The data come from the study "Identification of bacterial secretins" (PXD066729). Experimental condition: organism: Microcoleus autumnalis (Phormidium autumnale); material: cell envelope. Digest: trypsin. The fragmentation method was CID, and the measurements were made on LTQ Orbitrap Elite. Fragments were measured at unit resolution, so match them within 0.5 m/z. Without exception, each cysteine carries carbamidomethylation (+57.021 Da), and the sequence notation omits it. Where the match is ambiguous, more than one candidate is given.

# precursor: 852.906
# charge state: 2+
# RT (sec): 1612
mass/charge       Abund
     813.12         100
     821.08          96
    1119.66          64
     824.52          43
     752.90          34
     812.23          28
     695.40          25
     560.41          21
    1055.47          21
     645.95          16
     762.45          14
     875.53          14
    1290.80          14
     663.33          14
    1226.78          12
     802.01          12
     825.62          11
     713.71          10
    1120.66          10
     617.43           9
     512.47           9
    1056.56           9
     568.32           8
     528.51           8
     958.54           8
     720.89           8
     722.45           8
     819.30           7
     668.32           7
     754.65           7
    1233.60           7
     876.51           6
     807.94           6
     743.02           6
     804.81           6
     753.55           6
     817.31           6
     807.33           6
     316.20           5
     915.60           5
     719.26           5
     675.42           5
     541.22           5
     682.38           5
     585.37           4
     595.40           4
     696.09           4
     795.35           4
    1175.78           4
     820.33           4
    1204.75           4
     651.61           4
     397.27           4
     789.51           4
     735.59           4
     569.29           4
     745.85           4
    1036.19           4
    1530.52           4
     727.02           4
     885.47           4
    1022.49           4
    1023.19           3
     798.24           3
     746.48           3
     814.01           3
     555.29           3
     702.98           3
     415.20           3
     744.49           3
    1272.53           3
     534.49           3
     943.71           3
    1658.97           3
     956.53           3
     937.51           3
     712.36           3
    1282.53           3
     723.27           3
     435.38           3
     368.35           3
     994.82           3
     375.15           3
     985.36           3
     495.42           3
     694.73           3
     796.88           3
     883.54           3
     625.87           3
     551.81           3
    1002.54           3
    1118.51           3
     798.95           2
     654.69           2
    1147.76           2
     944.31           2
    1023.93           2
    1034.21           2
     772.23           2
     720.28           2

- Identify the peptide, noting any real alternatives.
  #1 TVDVGNPM(ox)LSM(diox)HSIR - 90%

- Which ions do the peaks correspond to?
  512.47 y4 | 675.42 y5 | 762.45 y6 | 875.53 y7 | 1022.49 y8 | 1119.66 y9 | 560.41 y9(2+) | 1233.60 y10 | 617.43 y10(2+) | 1290.80 y11 | 645.95 y11(2+) | 695.40 y12(2+) | 752.90 y13(2+) | 316.20 b3 | 943.71 b9 | 495.42 y4-NH3 | 397.27 b4-H2O | 568.32 b6-H2O | 915.60 a9 | 876.51 y7+i | 1120.66 y9+i

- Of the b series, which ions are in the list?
  b3 and b9.

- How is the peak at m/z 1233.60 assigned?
  For m/z 1233.60, the assignment is y10: the last 10 residues (NPMLSMHSIR), charge 1+.